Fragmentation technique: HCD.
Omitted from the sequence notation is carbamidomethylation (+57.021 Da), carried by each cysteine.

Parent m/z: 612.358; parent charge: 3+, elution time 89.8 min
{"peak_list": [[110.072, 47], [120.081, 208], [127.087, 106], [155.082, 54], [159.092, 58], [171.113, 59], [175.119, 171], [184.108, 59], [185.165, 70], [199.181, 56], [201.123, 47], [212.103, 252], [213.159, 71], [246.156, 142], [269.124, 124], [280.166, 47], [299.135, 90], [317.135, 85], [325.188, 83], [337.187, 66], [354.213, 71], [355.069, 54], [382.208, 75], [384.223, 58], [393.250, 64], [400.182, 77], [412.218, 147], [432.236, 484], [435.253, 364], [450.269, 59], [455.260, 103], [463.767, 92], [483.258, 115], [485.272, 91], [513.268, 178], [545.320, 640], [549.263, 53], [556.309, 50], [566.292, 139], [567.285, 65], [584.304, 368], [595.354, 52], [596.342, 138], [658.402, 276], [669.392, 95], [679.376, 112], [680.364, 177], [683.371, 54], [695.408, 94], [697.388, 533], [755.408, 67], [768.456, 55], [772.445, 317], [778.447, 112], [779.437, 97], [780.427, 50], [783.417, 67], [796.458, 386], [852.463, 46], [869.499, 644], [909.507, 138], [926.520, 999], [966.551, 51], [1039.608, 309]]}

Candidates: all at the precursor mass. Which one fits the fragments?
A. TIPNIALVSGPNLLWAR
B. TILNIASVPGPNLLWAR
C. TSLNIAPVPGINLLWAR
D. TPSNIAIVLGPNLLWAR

D - TPSNIAIVLGPNLLWAR. Totals of matched b and y ions: 11 for A, 12 for B, 9 for C and 16 for D.

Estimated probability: 99%
Marked peaks: 127.087 = int(GP-CO) | 155.082 = int(GP) | 159.092 = imm. W | 171.113 = a2 | 175.119 = y1 | 184.108 = int(PN-CO) | 185.165 = int(IV-CO) | 212.103 = int(PN) | 213.159 = int(IV) | 246.156 = y2 | 269.124 = int(GPN) | 299.135 = int(PSN) | 325.188 = int(PNL) | 382.208 = int(LGPN) | 400.182 = b4 | 412.218 = int(PSNI) | 432.236 = y3 | 435.253 = y7²⁺ | 463.767 = y8²⁺ | 483.258 = int(PSNIA) | 485.272 = a5 | 513.268 = b5 | 545.320 = y4 | 556.309 = a6 | 566.292 = b6-H2O | 584.304 = b6 | 596.342 = int(PSNIAI) | 658.402 = y5 | 669.392 = a7 | 679.376 = b7-H2O | 680.364 = b7-NH3 | 697.388 = b7 | 772.445 = y6 | 778.447 = b8-H2O | 779.437 = b8-NH3 | 796.458 = b8 | 869.499 = y7 | 926.520 = y8 | 1039.608 = y9